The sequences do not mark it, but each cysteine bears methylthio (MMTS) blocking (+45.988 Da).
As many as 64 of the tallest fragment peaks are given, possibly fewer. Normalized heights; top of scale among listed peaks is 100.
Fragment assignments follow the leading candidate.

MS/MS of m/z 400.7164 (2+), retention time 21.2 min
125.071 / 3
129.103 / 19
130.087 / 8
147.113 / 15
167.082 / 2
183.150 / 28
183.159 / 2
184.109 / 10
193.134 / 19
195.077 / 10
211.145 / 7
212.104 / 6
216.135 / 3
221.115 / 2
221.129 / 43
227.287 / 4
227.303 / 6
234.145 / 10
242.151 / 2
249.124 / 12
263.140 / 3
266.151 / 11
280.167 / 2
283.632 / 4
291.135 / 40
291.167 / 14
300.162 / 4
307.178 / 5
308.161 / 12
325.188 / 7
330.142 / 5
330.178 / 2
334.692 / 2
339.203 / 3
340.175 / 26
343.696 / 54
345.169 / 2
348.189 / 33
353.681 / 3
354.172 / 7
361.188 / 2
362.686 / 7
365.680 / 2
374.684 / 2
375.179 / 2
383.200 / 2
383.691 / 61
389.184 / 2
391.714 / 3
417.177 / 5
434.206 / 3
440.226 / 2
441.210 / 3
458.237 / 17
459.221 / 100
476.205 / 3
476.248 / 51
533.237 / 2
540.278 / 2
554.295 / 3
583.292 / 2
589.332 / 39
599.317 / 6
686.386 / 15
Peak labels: 147.113 (y1); 234.145 (y2); 291.167 (y3); 348.189 (y4); 476.248 (y5); 589.332 (y6); 686.386 (y7); 343.696 (y7++); 212.104 (b2); 325.188 (b3); 129.103 (y1-H2O); 130.087 (y1-NH3); 216.135 (y2-H2O); 330.178 (y4-H2O); 458.237 (y5-H2O); 459.221 (y5-NH3); 334.692 (y7-H2O++); 195.077 (b2-NH3); 307.178 (b3-H2O); 308.161 (b3-NH3); 184.109 (a2); 391.714 (p-H2O++); 183.150 (int. PI-CO); 211.145 (int. PI); 242.151 (int. IQ); 330.142 (int. QGGS); 339.203 (int. PIQ); 540.278 (int. PIQGGS)
Putative peptide: NPIQGGSK, probability 99%
Modifications: none
Theoretical neutral mass: 799.4188 Da
Precursor error: -0.7 ppm
Bond coverage: 7 of 7
Observed mass: 799.418 Da
Residues the ladder does not order: none

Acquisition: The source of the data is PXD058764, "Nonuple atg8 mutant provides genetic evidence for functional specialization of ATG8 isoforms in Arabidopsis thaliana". Material from Arabidopsis thaliana was analysed. enzyme=trypsin. Setup: Orbitrap Exploris 480, HCD.